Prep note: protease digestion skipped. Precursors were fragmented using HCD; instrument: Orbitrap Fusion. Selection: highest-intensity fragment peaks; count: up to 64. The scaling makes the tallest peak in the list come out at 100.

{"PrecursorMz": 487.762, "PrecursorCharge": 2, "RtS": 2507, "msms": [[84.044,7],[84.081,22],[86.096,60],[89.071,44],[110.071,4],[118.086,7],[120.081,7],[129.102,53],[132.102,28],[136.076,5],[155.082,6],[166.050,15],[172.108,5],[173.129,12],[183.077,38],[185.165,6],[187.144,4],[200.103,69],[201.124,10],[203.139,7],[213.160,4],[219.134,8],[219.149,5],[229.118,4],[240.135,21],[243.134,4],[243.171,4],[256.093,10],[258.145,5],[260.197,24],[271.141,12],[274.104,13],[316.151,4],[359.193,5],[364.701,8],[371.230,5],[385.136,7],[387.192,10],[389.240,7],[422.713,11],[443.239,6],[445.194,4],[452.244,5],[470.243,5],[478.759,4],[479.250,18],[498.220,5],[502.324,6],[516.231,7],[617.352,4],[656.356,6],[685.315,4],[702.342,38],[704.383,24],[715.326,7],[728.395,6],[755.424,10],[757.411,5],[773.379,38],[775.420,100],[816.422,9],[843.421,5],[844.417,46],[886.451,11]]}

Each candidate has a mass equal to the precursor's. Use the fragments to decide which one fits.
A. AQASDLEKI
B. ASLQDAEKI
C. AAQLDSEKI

It is A, AQASDLEKI.

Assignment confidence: 99%
Fragment assignments: 84.044 imm E-18 | 84.081 imm K-17 | 86.096 imm L/I | 132.102 y1 | 172.108 a2 | 183.077 b2-17 | 200.103 b2 | 201.124 int(DL-28) | 229.118 int(DL) | 240.135 int(EK-18) | 243.134 int(LE) | 243.171 y2-17 | 256.093 int(ASD-18) | 258.145 int(EK) | 260.197 y2 | 271.141 b3 | 274.104 int(ASD) | 316.151 int(SDL) | 371.230 y3-18 | 389.240 y3 | 443.239 y8-18(2+) | 445.194 int(SDLE) | 452.244 y8(2+) | 478.759 prec-18(2+) | 479.250 prec-17(2+) | 502.324 y4 | 617.352 y5 | 704.383 y6 | 715.326 b7 | 757.411 y7-18 | 775.420 y7 | 843.421 b8 | 886.451 y8-17